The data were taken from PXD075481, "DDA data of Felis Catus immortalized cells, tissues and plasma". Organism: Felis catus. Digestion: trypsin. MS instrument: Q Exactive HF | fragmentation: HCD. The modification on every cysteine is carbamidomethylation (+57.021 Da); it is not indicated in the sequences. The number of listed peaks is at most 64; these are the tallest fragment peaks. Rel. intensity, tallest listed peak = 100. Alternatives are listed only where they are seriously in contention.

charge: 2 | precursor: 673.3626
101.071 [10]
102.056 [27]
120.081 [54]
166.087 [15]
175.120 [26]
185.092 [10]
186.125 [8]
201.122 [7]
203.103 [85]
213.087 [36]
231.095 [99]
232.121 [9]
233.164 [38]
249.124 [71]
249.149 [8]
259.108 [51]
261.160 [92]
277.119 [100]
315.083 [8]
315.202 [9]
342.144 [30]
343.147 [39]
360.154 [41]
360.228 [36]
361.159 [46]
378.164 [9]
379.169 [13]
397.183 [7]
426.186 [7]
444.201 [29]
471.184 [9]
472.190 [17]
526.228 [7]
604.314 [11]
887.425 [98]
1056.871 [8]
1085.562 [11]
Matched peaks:
ion	m/z
imm Q	101.07
imm E	102.06
imm F	120.08
y1	175.12
a2	233.16
b2	261.16
b3	360.23
y8	887.43
y10	1085.56
Ranked matches:
#1 LFVVPADEAQTR | 0.90
PTMs: none | Intensity explained: 33% | Organism: Felis catus | Measured neutral mass: 1344.711 Da | Order not fixed by the main ion series: L1-F2, P5-T11